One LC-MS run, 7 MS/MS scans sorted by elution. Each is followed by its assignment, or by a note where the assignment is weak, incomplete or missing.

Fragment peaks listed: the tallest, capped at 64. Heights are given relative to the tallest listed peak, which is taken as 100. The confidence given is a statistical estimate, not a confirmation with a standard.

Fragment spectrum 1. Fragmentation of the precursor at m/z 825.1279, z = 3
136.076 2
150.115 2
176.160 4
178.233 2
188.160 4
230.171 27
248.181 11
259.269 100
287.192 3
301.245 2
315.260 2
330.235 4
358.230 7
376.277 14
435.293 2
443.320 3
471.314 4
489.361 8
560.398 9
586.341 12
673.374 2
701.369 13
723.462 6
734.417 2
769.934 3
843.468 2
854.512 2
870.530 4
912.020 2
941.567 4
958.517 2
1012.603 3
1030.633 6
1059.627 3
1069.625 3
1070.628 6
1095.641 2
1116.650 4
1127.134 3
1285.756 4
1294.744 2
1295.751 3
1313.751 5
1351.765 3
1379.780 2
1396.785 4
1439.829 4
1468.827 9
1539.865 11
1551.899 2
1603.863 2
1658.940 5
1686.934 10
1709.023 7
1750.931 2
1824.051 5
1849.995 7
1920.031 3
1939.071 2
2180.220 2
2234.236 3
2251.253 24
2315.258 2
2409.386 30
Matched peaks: 136.076 -> imm. Y | 230.171 -> tag ion | 287.192 -> b(1)+ | 330.235 -> a(2)+ | 358.230 -> b(2)+ | 376.277 -> y(1)+ | 443.320 -> a(3)+ | 471.314 -> b(3)+ | 489.361 -> y(2)+ | 560.398 -> y(3)+ | 586.341 -> b(4)+ | 673.374 -> a(5)+ | 701.369 -> b(5)+ | 723.462 -> y(4)+ | 870.530 -> y(5)+ | 941.567 -> y(6)+ | 1012.603 -> y(7)+ | 1095.641 -> y(8)-CH4SO+ | 1285.756 -> a(9)+ | 1295.751 -> b(9)-H2O+ | 1313.751 -> b(9)+ | 1396.785 -> b(10)-CH4SO+ | 1920.031 -> b(15)-CH4SO+
Peptide call: [TMT6plex]-GAIDDK[TMT6plex]GPTM[Oxidation]AAFYALK[TMT6plex] at M+1
Reliability: near certain

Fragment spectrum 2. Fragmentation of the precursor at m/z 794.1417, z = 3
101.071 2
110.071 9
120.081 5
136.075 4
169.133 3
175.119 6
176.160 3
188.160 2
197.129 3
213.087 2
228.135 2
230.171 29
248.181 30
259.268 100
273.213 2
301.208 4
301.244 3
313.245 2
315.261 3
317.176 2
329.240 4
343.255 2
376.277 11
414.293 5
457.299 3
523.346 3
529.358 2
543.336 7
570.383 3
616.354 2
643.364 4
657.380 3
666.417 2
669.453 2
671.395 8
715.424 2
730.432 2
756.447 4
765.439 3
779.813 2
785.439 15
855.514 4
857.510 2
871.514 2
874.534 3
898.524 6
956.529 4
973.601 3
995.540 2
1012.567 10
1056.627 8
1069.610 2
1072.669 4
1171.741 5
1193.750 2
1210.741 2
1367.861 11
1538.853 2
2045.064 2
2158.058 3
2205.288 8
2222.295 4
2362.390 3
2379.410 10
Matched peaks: 101.071 -> imm. Q | 175.119 -> y(1)+ | 230.171 -> tag ion | 273.213 -> a(1)+ | 301.208 -> b(1)+ | 414.293 -> b(2)+ | 543.336 -> b(3)+ | 671.395 -> b(4)+ | 785.439 -> b(5)+ | 857.510 -> y(5)-NH3+ | 874.534 -> y(5)+ | 898.524 -> b(6)+ | 973.601 -> y(6)+ | 995.540 -> b(7)-NH3+ | 1012.567 -> b(7)+ | 1072.669 -> y(7)+ | 1171.741 -> y(8)+ | 1367.861 -> y(10)+ | 2379.410 -> p+
Peptide call: [TMT6plex]-ALEQNLNPVVVVNK[TMT6plex]IDR at M+1
Reliability: near certain

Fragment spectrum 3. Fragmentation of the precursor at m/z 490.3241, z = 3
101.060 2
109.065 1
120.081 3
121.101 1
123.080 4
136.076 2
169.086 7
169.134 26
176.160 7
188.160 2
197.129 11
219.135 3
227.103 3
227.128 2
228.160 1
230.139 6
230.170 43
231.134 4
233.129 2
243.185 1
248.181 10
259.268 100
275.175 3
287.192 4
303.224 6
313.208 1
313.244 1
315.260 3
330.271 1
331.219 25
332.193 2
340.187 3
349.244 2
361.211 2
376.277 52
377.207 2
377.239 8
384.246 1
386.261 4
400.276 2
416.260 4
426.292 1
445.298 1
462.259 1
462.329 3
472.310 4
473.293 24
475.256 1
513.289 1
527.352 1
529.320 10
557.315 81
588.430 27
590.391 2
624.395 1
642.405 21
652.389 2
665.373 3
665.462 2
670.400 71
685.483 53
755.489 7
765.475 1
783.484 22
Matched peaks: 169.134 -> int(PV-CO) | 197.129 -> int(PV) | 227.103 -> int(PE) | 230.170 -> tag ion | 303.224 -> a(1)+ | 331.219 -> b(1)+ | 340.187 -> int(PEL) | 376.277 -> y(1)+ | 400.276 -> a(2)+ | 529.320 -> a(3)+ | 557.315 -> b(3)+ | 588.430 -> y(3)+ | 642.405 -> a(4)+ | 652.389 -> b(4)-H2O+ | 670.400 -> b(4)+ | 685.483 -> y(4)+ | 755.489 -> a(5)+ | 765.475 -> b(5)-H2O+ | 783.484 -> b(5)+
Peptide call: [TMT6plex]-TPELLPVLK[TMT6plex] at M+1
Reliability: near certain

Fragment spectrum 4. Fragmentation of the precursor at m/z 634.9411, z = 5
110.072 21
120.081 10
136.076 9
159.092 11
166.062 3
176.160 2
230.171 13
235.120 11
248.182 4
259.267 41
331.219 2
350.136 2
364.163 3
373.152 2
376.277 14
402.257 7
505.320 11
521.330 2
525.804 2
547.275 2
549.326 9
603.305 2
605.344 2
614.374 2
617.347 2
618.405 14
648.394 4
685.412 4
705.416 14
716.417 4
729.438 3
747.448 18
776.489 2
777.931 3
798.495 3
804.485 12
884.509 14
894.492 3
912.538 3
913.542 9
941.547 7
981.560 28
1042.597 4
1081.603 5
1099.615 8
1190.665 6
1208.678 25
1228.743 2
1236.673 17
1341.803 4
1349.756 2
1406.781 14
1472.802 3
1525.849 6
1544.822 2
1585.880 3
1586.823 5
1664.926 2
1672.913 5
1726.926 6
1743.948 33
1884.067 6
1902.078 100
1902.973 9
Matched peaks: 110.072 -> imm. H | 120.081 -> imm. F | 136.076 -> imm. Y | 159.092 -> imm. W | 230.171 -> tag ion | 235.120 -> int(PH) | 331.219 -> b(1)+ | 350.136 -> int(YAD) | 364.163 -> int(PHE) | 373.152 -> int(ADW) | 376.277 -> y(1)+ | 402.257 -> b(2)+ | 505.320 -> y(2)+ | 521.330 -> a(3)+ | 549.326 -> b(3)+ | 618.405 -> y(3)+ | 648.394 -> b(4)+ | 705.416 -> b(5)+ | 729.438 -> y(4)-H2O+ | 747.448 -> y(4)+ | 776.489 -> a(6)+ | 804.485 -> b(6)+ | 884.509 -> y(5)+ | 941.547 -> b(7)+ | 981.560 -> y(6)+ | 1042.597 -> b(8)+ | 1081.603 -> b(9)-H2O+ | 1099.615 -> b(9)+ | 1208.678 -> a(10)+ | 1236.673 -> b(10)+ | 1349.756 -> b(11)+ | 1406.781 -> b(12)+ | 1902.973 -> b(16)+
Peptide call: [TMT6plex]-TAFVGVHTGHLGFYADWVPHEIEK[TMT6plex] at M+2
Reliability: near certain

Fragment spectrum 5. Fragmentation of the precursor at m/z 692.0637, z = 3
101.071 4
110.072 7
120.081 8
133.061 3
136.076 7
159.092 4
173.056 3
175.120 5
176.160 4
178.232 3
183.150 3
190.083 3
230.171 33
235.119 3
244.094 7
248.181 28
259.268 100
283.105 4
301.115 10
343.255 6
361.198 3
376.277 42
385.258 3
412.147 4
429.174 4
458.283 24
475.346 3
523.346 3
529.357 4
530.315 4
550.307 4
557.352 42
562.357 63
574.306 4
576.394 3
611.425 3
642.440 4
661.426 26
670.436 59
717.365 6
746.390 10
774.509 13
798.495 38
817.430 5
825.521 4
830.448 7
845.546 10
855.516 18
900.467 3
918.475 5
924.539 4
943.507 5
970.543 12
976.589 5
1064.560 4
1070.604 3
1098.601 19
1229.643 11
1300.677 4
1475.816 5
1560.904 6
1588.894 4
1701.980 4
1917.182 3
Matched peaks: 101.071 -> imm. Q | 159.092 -> imm. W | 173.056 -> int(GN[Deamidated]) | 230.171 -> tag ion | 244.094 -> int(N[Deamidated]Q) | 301.115 -> int(QGN[Deamidated]) | 343.255 -> b(1)+ | 376.277 -> y(1)+ | 429.174 -> int(QGN[Deamidated]Q) | 458.283 -> b(2)+ | 529.357 -> a(3)+ | 557.352 -> b(3)+ | 562.357 -> y(2)+ | 642.440 -> a(4)+ | 661.426 -> y(3)+ | 670.436 -> b(4)+ | 774.509 -> y(4)+ | 798.495 -> b(5)+ | 845.546 -> y(5)+ | 855.516 -> b(6)+ | 970.543 -> b(7)+ | 976.589 -> y(6)+ | 1070.604 -> a(8)+ | 1098.601 -> b(8)+ | 1229.643 -> b(9)+ | 1300.677 -> b(10)+
Peptide call: [TMT6plex]-IDVIQGN[Deamidated]QMALVWK[TMT6plex]
Reliability: near certain

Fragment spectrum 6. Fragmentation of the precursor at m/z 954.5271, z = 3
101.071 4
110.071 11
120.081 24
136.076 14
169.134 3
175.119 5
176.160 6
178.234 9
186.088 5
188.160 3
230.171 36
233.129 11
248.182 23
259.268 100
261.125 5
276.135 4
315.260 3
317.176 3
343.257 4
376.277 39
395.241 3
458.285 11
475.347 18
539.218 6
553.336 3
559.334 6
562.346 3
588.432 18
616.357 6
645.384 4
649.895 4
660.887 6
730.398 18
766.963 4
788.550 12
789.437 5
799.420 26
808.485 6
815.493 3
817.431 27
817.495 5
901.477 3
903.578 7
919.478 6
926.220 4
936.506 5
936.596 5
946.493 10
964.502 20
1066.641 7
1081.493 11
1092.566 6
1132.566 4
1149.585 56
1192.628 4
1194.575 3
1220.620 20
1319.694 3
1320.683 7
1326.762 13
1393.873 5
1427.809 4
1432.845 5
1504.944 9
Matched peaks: 101.071 -> imm. Q | 120.081 -> imm. F | 136.076 -> imm. Y | 186.088 -> int(QG) | 230.171 -> tag ion | 233.129 -> int(PY-CO) | 261.125 -> int(PY) | 276.135 -> int(FQ) | 315.260 -> a(1)+ | 343.257 -> b(1)+ | 376.277 -> y(1)+ | 458.285 -> b(2)+ | 475.347 -> y(2)+ | 539.218 -> int(PYYD) | 559.334 -> b(3)+ | 588.432 -> y(3)+ | 616.357 -> b(4)+ | 730.398 -> b(5)+ | 788.550 -> y(5)+ | 789.437 -> a(6)+ | 799.420 -> b(6)-H2O+ | 817.431 -> b(6)+ | 903.578 -> y(6)+ | 936.506 -> a(7)+ | 946.493 -> b(7)-H2O+ | 964.502 -> b(7)+ | 1066.641 -> y(7)+ | 1092.566 -> b(8)+ | 1132.566 -> b(9)-NH3+ | 1149.585 -> b(9)+ | 1192.628 -> a(10)+ | 1220.620 -> b(10)+ | 1319.694 -> b(11)+ | 1326.762 -> y(9)+ | 1427.809 -> y(10)+
Peptide call: [TMT6plex]-LDTGNSFQGAVITPYYDSLLVK[TMT6plex] at M+2
Reliability: near certain

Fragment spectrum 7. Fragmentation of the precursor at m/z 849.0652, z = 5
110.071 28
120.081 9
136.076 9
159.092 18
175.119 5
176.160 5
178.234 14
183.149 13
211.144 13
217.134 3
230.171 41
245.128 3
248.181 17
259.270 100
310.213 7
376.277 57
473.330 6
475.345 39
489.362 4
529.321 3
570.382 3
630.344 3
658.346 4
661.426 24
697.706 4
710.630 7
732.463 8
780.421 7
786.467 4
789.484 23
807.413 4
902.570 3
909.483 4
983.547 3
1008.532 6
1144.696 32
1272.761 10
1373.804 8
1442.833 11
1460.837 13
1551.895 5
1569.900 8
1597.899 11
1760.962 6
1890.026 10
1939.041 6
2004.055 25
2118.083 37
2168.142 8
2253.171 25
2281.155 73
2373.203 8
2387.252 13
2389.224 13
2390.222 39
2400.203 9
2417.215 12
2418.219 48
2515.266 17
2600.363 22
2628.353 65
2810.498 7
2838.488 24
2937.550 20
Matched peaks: 110.071 -> imm. H | 136.076 -> imm. Y | 159.092 -> imm. W | 183.149 -> int(PL-CO) | 211.144 -> int(PL) | 230.171 -> tag ion | 310.213 -> int(PIV) | 376.277 -> y(1)+ | 475.345 -> y(2)+ | 630.344 -> b(13)+++ | 661.426 -> y(3)+ | 732.463 -> y(4)+ | 789.484 -> y(5)+ | 902.570 -> y(6)+ | 1144.696 -> b(6)+ | 1272.761 -> b(7)+ | 1373.804 -> b(8)+ | 1442.833 -> b(9)-H2O+ | 1460.837 -> b(9)+ | 1569.900 -> a(10)+ | 1597.899 -> b(10)+ | 1760.962 -> b(11)+ | 2004.055 -> b(14)+ | 2118.083 -> b(15)+ | 2253.171 -> a(16)+ | 2281.155 -> b(16)+ | 2390.222 -> a(17)+ | 2400.203 -> b(17)-H2O+ | 2418.219 -> b(17)+ | 2515.266 -> b(18)+ | 2600.363 -> a(19)+ | 2628.353 -> b(19)+ | 2810.498 -> a(21)+ | 2838.488 -> b(21)+ | 2937.550 -> b(22)+
Peptide call: [TMT6plex]-SK[TMT6plex]EIIDQTSHYGAN[Deamidated]NYHPLPIVISEALGAWVK[TMT6plex] at M+2
Reliability: likely
Other possibilities: [TMT6plex]-SK[TMT6plex]EIIDQTSHYGANN[Deamidated]YHPLPIVISEALGAWVK[TMT6plex] at M+2 [long shot]

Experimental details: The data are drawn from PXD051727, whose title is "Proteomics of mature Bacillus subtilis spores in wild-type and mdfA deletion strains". Organism of origin: Bacillus subtilis PY79. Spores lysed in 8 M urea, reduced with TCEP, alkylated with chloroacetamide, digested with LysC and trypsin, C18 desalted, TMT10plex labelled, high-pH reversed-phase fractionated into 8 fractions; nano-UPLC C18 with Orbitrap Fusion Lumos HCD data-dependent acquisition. Sample conditions: strain: PY79; material: mature spores; extract: high pH reversed-phase peptide fraction; fraction: 6. Proteolysis was carried out with trypsin.